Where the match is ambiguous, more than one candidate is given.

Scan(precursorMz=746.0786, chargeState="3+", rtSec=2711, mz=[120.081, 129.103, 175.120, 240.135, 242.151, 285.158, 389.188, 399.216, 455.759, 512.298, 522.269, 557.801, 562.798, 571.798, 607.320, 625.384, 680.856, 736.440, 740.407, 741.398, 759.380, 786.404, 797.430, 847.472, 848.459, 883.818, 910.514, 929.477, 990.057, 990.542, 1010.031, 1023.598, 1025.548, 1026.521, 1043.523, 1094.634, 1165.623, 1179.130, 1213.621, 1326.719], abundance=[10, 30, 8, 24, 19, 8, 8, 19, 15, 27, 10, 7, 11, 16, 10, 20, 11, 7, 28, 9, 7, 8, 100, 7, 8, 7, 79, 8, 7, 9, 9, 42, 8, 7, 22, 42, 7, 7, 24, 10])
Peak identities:
| m/z | ion |
|---|---|
| 175.120 | y1 |
| 399.216 | y3 |
| 512.298 | y4 |
| 625.384 | y5 |
| 740.407 | y6 |
| 797.430 | y7 |
| 910.514 | y8 |
| 455.759 | y8++ |
| 1023.598 | y9 |
| 1094.634 | y10 |
| 990.057 | y19++ |
| 389.188 | b3 |
| 759.380 | b7 |
| 929.477 | b9 |
| 1043.523 | b10 |
| 522.269 | b10++ |
| 571.798 | b11++ |
| 1213.621 | b12 |
| 607.320 | b12++ |
| 1326.719 | b13 |
| 240.135 | b2-H2O |
| 562.798 | b11-H2O++ |
| 242.151 | int(LAG) |
| 285.158 | int(GLN) |
Assignment: EKMGQ(deam)LAGLNVAIIGDILHSR
Reliability: 90%
Could also be: none in contention
Precursor error: +4.2 ppm
Backbone bonds with an ion: 14 of 20
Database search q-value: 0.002
Protein: Aspartate carbamoyltransferase (pyrB, A0A1M6BSZ0)
Residues: 150-170
Precursor neutral mass: 2235.214 Da
Order not shown by the fragments: E1-K2, G4-A7, G8-L9, H19-S20

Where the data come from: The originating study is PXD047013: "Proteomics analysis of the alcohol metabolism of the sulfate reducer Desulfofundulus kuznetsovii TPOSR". The sample comes from Desulfofundulus sp. TPOSR. Recorded for this sample: strain: TPOSR (DSM 110707); genome: GCF_011393055.1; material: cells; treatment: lactate (20 mM) as electron donor; time: mid-exponential phase. Digestion was done with trypsin. Fragmentation: HCD; instrument: Orbitrap Exploris 480.